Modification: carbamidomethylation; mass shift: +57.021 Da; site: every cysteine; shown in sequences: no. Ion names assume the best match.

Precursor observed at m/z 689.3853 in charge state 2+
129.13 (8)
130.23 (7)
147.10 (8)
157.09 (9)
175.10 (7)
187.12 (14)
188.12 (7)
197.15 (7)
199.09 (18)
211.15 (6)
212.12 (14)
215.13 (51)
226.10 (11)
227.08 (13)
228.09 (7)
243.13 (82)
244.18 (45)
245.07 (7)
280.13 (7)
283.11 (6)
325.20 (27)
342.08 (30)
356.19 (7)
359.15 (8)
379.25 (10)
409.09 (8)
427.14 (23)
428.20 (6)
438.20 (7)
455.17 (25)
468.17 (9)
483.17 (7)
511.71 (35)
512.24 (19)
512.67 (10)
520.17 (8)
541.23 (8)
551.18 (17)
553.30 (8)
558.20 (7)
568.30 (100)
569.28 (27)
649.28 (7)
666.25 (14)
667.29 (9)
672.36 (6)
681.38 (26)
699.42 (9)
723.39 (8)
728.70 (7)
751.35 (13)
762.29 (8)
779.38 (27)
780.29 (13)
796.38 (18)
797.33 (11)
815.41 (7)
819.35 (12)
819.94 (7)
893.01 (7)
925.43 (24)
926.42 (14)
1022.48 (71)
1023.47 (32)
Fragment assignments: 129.13 is y1-H2O; 147.10 is y1; 215.13 is a2; 226.10 is y2-H2O; 227.08 is y2-NH3; 243.13 is b2; 356.19 is b3; 511.71 is y9(2+); 551.18 is y5-NH3; 568.30 is y5; 569.28 is y5+i; 681.38 is y6; 779.38 is y7-NH3; 780.29 is y7-NH3+i; 796.38 is y7; 797.33 is y7+i; 925.43 is y8; 926.42 is y8+i; 1022.48 is y9; 1023.47 is y9+i
Peptide matches:
#1 IELPEDIPNLPK (confidence 0.99)
Mods: none
Calculated monoisotopic mass: 1376.7551 Da
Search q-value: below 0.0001

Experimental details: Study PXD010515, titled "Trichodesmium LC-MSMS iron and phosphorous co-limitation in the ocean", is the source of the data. In terms of species, the sample is from Trichodesmium erythraeum IMS101. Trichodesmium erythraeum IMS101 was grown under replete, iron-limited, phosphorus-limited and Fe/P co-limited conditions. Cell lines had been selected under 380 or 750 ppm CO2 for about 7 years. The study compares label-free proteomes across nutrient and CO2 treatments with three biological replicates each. The sample: strain: IMS101. Proteolytic enzyme: trypsin. Mass spectrometer: Orbitrap Fusion. Fragment m/z values are accurate only to about 0.5.